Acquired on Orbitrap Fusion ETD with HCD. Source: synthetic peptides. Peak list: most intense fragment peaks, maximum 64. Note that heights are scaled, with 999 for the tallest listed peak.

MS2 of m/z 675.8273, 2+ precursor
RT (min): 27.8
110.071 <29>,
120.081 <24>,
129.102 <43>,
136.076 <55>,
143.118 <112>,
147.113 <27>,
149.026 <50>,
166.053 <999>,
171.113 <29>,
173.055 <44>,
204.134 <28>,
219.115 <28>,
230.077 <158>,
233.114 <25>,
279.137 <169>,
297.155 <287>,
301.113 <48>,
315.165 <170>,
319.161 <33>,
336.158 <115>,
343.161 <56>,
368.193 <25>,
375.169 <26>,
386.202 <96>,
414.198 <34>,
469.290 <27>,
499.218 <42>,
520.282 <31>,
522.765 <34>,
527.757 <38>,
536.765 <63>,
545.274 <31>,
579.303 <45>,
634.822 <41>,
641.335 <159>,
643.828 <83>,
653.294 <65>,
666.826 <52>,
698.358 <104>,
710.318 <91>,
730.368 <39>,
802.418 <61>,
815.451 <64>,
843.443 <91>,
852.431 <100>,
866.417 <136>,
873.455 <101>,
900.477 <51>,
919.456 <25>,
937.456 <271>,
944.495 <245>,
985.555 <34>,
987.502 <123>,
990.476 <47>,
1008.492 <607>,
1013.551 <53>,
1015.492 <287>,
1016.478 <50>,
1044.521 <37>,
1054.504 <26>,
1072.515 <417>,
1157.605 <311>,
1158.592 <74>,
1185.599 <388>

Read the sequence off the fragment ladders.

Precursor m/z 675.8273, charge 2+, neutral mass 1349.640 Da.

The y ladder begins at 19.018 (water plus a proton) and is read from the C-terminus:
y1 166.053: +147.035 = M(+15.99)
y2 279.137: +113.084 = L/I
y3 336.158: +57.021 = G
y4 499.218: +163.060 = Y
y6 653.294: +154.076 = a gap (could be G + P, in either order)
y7 710.318: +57.024 = G
y8 866.417: +156.099 = R
y9 937.456: +71.039 = A
y10 1008.492: +71.036 = A
From the final y ion to the whole peptide (MH+): 342.16 = a gap that this step does not resolve

From a start of one proton (1.007), the b ions read from the N-terminal end:
b2 173.055: +172.048 = a gap (could be D + G, in either order)
b3 230.077: +57.022 = G
b4 343.161: +113.084 = L/I
b5 414.198: +71.037 = A
b7 641.335: +227.137 = a gap (could be A + R, or L/I + N, or Q + V, in either order)
b8 698.358: +57.023 = G
b10 852.431: +154.073 = a gap (could be G + P, in either order)
b11 1015.492: +163.061 = Y
b12 1072.515: +57.023 = G
b13 1185.599: +113.084 = L/I
From the final b ion to the whole peptide (MH+ minus water): 147.04 = M(+15.99)

What the steps support is [172.048 Da]GLAARG[154.073 Da]YGLM(+15.99); they leave the rest open. Any L could be I.

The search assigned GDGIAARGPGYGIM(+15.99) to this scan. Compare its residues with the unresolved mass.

172.048 Da is GD, whose residues add up to 172.048.
154.073 Da is PG, whose residues add up to 154.074.
Peptide mass: 1349.640 Da (calculated).

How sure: near certain, 99%
Identified fragments:
mz,ion
166.053,y_1
1008.492,y_10
1072.515,b_12
1185.599,b_13
1157.605,a_13
1015.492,b_11
937.456,y_9
944.495,y_10-64
315.165,a_4
279.137,y_2
641.335,b_7
230.077,b_3
866.417,y_8
987.502,a_11
336.158,y_3
143.118,GI-28 internal
698.358,b_8
873.455,y_9-64
852.431,b_10
386.202,a_5
710.318,y_7
643.828,p-64^2
1158.592,a_13+i
653.294,y_6
536.765,b_12^2
802.418,y_8-64
343.161,b_4
136.076,immonium Y
666.826,p-18^2
1016.478,b_11+i
173.055,b_2
499.218,y_4
527.757,b_12-18^2
1044.521,a_12
414.198,b_5
171.113,GI internal
1054.504,b_12-18
375.169,GPGY internal